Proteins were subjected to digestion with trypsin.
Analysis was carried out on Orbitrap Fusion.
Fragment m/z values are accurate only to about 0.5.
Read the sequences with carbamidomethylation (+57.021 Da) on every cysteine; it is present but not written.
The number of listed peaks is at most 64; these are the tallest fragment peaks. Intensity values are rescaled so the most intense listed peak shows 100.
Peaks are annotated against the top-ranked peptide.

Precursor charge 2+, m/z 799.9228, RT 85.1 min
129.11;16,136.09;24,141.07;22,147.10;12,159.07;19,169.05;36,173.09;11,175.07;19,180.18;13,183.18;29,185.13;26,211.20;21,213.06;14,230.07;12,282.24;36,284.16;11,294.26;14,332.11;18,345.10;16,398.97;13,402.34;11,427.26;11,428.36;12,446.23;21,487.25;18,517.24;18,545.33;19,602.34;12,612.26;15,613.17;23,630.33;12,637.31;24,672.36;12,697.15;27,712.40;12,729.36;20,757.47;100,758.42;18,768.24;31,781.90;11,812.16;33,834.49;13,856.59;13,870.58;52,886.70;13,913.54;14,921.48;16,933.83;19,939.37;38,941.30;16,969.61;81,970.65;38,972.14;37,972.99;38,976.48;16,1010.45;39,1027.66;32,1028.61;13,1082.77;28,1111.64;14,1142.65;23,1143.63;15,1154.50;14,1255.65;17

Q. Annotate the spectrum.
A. 175.07: y1 +R; 446.23: y4 +LAS; 545.33: y5 +V; 757.47: y7 +PD; 870.58: y8 +I; 969.61: y9 +V; 1082.77: y10 +I; 173.09: b2 +AT; 402.34: b4 +DN; 517.24: b5 +D; 630.33: b6 +I; 729.36: b7 +V; 939.37: b9 +IP; 612.26: b6-H2O; 712.40: b7-NH3; 921.48: b9-H2O; 602.34: a6; 758.42: y7 isotope; 970.65: y9 isotope

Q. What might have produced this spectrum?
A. ATDNDIVIPDVLASR (0.99)

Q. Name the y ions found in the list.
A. y1, y4, y5, y7, y8, y9 and y10.

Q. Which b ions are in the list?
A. b2, b4, b5, b6, b7 and b9.

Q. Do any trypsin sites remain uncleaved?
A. There are none.